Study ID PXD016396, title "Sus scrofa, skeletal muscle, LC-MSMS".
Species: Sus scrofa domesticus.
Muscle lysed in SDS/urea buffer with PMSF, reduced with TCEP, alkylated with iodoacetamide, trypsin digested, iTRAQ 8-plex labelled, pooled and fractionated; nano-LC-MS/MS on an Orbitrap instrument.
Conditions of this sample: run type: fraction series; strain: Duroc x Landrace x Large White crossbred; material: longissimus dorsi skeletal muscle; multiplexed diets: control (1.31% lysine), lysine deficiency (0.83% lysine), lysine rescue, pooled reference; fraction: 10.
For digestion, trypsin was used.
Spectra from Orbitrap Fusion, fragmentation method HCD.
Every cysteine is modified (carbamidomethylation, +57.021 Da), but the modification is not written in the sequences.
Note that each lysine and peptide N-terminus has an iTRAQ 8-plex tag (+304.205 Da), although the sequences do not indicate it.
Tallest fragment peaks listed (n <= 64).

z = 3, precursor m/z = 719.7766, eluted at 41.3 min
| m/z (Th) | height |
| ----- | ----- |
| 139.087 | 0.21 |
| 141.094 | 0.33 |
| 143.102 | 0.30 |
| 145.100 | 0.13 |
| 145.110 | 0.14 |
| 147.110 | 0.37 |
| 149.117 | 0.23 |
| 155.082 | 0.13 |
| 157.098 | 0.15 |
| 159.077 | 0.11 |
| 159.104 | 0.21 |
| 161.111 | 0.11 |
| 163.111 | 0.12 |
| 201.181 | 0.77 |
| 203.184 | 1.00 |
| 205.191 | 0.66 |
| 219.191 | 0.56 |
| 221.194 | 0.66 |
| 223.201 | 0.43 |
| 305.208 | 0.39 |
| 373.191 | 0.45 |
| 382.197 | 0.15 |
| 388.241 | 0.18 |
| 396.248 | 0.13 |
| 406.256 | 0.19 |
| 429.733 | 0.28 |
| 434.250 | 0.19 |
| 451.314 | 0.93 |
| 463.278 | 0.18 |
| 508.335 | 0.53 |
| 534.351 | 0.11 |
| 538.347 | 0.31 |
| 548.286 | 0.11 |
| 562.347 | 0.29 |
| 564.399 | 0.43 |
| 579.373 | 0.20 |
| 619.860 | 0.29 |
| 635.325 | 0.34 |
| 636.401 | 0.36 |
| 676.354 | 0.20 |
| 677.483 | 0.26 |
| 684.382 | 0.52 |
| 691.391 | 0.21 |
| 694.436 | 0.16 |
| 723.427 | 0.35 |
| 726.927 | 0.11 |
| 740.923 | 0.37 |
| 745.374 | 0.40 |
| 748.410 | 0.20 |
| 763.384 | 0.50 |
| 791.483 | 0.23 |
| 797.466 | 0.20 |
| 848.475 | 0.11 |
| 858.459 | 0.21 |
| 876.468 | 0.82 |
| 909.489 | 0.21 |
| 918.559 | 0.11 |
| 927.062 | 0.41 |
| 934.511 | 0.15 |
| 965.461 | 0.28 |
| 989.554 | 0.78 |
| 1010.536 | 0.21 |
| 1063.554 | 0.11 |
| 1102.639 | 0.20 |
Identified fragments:
mz,ion
451.314,y1 +K
564.399,y2 +L
677.483,y3 +I
406.256,b1 +T
463.278,b2 +G
562.347,b3 +V
691.391,b4 +E
619.860,b6^2 +KD
684.382,b7^2 +E
740.923,b8^2 +I
797.466,b9^2 +I
534.351,a3
Peptide: TGVEKDEIILK
P(correct): 0.99
Modified residues: only the fixed ones
Formula: C76[13C]21H169N22[15N]3O28
Monoisotopic mass: 2156.3184 Da
Mass error: -4.9 ppm
Matched intensity: 20%
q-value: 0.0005
Observed mass: 2156.308 Da
Order not fixed by the main ion series: K5-D6